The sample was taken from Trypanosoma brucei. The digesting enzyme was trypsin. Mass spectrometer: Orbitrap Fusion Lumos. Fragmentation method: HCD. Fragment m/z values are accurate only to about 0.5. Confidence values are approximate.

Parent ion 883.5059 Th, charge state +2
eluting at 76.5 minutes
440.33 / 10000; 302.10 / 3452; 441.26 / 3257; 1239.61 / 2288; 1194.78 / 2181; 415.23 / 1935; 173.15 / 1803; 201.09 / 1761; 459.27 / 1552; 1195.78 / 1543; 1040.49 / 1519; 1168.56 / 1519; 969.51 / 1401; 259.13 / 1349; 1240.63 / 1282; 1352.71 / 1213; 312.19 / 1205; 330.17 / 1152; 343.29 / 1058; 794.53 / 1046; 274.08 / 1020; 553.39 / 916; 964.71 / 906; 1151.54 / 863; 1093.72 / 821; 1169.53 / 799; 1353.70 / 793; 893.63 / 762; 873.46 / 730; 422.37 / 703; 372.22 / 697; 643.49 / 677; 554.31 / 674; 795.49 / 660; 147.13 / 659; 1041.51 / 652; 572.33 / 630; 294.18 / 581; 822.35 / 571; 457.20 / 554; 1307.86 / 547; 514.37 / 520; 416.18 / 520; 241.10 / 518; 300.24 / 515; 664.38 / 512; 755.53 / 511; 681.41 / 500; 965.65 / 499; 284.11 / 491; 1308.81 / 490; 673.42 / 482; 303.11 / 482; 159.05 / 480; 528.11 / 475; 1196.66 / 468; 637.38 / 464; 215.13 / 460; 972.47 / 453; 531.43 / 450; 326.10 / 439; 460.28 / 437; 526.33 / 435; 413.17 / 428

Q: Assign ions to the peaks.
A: y1 147.13, a2 173.15, b2 201.09, a3 302.10, b3-18 312.19, b3 330.17, y3 343.29, y4-18 422.37, y4 440.33, y4 13C 441.26, b4 459.27, b4 13C 460.28, y5 553.39, b5 572.33, y6-17 664.38, b6 673.42, y6 681.41, y7 794.53, y7 13C 795.49, b8 873.46, y8 893.63, y9 964.71, y9 13C 965.65, b9 972.47, y10 1093.72, y11 1194.78, y11 13C 1195.78, y12 1307.86

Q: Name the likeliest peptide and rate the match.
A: SLEEITEAVLQLPPVK
ID confidence: 0.99

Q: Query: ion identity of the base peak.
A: The peak at m/z 440.33 is y4: the last 4 residues (PPVK), charge 1+.

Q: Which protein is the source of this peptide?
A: Proline dehydrogenase (Tb07.8P12.290, Q57U33), residues 466 to 481.

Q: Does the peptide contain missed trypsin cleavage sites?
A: Count: 0.

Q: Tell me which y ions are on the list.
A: y1, y3, y4, y5, y6, y7, y8, y9, y10, y11 and y12.